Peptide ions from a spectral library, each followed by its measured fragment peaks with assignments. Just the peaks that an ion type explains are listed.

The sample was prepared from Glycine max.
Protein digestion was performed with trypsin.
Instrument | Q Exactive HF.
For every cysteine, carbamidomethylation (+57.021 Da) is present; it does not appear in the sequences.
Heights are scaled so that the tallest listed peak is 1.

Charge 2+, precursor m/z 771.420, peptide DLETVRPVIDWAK
129.102 0.797 "y1-H2O"
130.086 0.438 "y1-NH3"
147.113 0.641 "y1"
159.092 0.628 "W immonium"
169.133 0.112 "PV-CO internal"
197.128 0.176 "PV internal"
200.139 0.134 "y2-H2O"
201.123 0.497 "a2"
218.150 0.386 "y2"
229.118 0.267 "b2"
404.229 0.382 "y3"
714.387 0.142 "b6"
1023.596 0.169 "b9"
1138.609 1.000 "b10"
1324.694 0.119 "b11"
1367.740 0.129 "a12"
1395.734 0.163 "b12"
Match probability: 98%